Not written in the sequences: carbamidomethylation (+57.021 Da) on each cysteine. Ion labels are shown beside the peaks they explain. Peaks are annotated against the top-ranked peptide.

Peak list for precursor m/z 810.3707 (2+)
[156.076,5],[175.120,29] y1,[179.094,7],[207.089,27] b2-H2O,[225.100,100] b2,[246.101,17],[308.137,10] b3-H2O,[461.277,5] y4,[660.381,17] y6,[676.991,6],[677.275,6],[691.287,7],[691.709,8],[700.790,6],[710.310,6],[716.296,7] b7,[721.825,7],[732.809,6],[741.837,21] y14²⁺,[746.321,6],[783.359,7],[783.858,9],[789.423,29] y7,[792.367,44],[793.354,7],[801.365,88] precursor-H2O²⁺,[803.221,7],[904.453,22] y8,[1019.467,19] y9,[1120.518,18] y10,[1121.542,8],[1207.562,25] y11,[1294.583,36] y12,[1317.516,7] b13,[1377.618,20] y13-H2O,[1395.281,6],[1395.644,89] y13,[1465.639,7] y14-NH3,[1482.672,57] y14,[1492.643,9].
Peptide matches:
#1 HSTSSTDDEAQSAKR [0.99]
PTMs: none; Formula: C62H102N22O29; Theoretical neutral mass: 1618.7183 Da; Precursor mass error: +5.3 ppm; Explained intensity: 77%; Bond coverage: 12 of 14; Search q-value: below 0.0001; Measured neutral mass: 1618.727 Da; Residues whose order the peaks leave open: A10-Q11, S12-A13

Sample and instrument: The biological material was derived from Arabidopsis thaliana. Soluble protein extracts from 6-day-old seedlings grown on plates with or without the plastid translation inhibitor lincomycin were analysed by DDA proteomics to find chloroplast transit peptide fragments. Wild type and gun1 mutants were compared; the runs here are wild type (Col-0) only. Sample details: strain: Col-0; genotype: wild type; material: seedlings (cotyledons); treatment: lincomycin; time: 6 days after sowing; extract: soluble protein fraction. The protease used was trypsin. Source instrument: Q Exactive.